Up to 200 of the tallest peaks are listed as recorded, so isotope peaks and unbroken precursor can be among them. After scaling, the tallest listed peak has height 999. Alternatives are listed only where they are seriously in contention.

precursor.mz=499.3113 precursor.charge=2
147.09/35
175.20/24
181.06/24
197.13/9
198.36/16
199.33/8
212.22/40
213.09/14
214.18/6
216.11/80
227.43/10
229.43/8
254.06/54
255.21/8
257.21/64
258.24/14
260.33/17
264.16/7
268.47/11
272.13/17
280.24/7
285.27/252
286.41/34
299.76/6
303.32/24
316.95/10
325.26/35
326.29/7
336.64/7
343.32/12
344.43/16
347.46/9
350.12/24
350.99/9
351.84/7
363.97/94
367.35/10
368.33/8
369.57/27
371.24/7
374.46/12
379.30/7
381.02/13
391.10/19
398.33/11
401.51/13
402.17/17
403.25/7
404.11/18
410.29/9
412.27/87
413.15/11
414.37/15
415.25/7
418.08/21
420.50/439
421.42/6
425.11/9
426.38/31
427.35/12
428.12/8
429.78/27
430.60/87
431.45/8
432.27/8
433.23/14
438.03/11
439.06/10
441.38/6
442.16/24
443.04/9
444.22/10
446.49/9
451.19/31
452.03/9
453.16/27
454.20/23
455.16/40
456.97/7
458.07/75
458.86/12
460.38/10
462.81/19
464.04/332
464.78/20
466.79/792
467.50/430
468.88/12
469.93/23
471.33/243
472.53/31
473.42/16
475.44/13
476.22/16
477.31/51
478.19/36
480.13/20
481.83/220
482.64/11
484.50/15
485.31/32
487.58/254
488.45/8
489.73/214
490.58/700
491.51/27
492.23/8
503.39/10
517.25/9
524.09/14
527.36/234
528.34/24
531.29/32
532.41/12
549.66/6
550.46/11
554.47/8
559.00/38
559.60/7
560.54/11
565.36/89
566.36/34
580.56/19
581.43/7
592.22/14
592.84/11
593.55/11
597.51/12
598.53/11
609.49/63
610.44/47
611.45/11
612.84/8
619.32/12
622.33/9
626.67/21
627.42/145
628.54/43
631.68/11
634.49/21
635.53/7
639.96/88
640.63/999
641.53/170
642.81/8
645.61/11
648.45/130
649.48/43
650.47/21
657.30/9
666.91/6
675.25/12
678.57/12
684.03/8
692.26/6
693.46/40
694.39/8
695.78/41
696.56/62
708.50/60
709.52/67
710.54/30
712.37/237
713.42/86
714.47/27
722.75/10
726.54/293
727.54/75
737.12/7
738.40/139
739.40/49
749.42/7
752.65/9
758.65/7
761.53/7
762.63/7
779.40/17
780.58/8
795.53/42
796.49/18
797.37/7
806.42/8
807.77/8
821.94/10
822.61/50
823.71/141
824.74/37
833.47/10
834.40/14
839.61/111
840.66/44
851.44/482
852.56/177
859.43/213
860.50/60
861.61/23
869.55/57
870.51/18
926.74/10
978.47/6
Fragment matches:
  147.09 y1 +K
  471.33 y4 +PNI
  627.42 y5 +R
  726.54 y6 +V
  363.97 y6++
  839.61 y7 +I
  420.50 y7++
  464.04 y8++ +S
  527.36 b5
  738.40 b7 +PN
  851.44 b8 +I
  708.50 y6-H2O
  709.52 y6-NH3
  822.61 y7-NH3
  490.58 prec-H2O++
  528.34 b5 13C
  628.54 y5 13C
  727.54 y6 13C
  739.40 b7 13C
  840.66 y7 13C
  852.56 b8 13C
Suggested sequence: ASIVRPNIK
Assignment confidence: very high, 99%
Modifications: none | Theoretical neutral mass: 996.6080 Da | Precursor mass error: +0.0 ppm | Cleavages seen: 7 of 8 | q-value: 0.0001

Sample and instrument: The sample was taken from Verticillium longisporum. Conditions of this sample: strain: Vl43; material: culture supernatant (exoproteome); medium: simulated xylem medium; time: 4 days in test medium after 4 days pre-culture. The digestion used trypsin. Recorded with CID fragmentation (instrument: LTQ Orbitrap Velos). Fragments were measured at unit resolution, so match them within 0.5 m/z.